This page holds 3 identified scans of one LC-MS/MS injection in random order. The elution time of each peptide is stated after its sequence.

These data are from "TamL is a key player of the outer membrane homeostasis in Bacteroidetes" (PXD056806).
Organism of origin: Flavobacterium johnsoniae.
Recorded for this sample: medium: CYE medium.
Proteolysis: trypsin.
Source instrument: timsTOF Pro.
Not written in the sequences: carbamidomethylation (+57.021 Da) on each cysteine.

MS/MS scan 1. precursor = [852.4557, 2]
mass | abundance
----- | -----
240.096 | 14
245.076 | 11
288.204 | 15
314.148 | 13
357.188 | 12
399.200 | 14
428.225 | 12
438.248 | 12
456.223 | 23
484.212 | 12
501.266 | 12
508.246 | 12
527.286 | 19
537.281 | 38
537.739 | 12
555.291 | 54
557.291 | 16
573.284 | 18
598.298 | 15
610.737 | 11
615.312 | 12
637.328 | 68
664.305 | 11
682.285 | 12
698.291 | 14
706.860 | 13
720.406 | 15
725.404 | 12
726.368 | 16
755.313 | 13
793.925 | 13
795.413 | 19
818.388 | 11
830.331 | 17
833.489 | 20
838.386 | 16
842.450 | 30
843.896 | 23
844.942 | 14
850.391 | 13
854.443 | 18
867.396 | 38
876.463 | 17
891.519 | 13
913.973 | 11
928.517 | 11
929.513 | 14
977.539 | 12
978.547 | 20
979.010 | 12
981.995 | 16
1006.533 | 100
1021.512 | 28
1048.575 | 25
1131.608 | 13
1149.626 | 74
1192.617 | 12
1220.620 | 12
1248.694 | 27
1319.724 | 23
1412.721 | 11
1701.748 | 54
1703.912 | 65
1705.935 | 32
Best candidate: GAGAGAAVTASGIFADVIR, firm, 99%
Identified fragments: y2 288.204, b5 314.148, a7 428.225, b7 456.223, b8-H2O 537.281, b8 555.291, y6 720.406, y7 833.489, y9 977.539, y10 1048.575, y11-H2O 1131.608, y11 1149.626, y12 1248.694, y13 1319.724, parent 1703.912
Likely also present: SGFGYWGILNNNAYK (2+, m/z 852.41): b6 698.291, b7 755.313, y9 1006.533, y10 1192.617
Retention time: 76.3 min

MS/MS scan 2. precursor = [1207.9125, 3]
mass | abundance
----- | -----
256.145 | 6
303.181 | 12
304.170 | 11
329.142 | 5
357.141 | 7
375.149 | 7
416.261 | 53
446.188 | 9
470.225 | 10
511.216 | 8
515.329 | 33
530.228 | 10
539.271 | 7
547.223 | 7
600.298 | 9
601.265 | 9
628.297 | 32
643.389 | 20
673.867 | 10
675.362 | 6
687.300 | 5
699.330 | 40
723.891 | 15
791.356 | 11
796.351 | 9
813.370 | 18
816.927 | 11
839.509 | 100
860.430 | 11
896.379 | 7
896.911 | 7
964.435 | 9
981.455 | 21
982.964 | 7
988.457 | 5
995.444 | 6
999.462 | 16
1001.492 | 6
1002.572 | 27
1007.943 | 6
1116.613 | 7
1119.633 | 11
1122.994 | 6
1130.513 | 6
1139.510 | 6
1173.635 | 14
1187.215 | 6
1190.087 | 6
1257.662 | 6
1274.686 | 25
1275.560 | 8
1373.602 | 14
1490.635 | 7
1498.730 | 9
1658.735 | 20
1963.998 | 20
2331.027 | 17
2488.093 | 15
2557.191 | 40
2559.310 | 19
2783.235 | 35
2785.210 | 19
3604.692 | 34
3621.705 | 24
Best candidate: AEVNDVANSVMDGADAVMLSGETATGNYPVQVIQR, firm, 99%
Identified fragments: y2 303.181, internal-SGET 375.149, y3 416.261, b5-H2O 511.216, y4 515.329, a6 600.298, b6 628.297, y5 643.389, b7 699.330, y13^2+ 723.891, b8-NH3 796.351, b8 813.370, y15^2+ 816.927, y7 839.509, y16^2+ 860.430, b10-H2O 981.455, y8 1002.572, y9 1116.613, b11 1130.513, y10 1173.635, y11-NH3 1257.662, y11 1274.686, b14 1373.602, b17 1658.735, y18 1963.998, b24-NH3 2331.027, b26-H2O 2488.093, b28 2783.235, parent 3621.705
Retention time: 79.1 min

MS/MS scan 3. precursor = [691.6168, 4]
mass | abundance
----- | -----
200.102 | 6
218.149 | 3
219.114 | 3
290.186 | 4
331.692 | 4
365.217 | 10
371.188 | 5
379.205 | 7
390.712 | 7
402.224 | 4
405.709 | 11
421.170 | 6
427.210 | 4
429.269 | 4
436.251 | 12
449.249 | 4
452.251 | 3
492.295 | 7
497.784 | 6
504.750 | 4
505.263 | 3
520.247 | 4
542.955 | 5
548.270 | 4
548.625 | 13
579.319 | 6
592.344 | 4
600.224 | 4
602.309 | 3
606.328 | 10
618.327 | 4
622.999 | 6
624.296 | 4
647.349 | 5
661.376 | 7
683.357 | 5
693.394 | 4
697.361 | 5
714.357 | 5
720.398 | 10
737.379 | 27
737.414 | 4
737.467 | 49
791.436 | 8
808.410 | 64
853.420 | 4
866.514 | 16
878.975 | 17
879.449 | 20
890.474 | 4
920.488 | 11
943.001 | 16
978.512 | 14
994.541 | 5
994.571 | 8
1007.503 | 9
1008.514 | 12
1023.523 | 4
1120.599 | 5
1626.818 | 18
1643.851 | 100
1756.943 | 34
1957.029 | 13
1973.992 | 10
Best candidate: GIHAIGGMAAQIPIRNNEEANAVAFAK, firm, 99%
Identified fragments: internal-AQ 200.102, y2 218.149, internal-AF 219.114, y3 365.217, b4 379.205, y4 436.251, b5 492.295, y15^3+ 548.625, b7 606.328, y7 720.398, b8 737.379, y8 791.436, b9 808.410, y16^2+ 878.975, b10 879.449, y9 920.488, y17^2+ 943.001, y18^2+ 978.512, b11 1007.503, b12 1120.599, y15-NH3 1626.818, y15 1643.851, y16 1756.943
Retention time: 64.0 min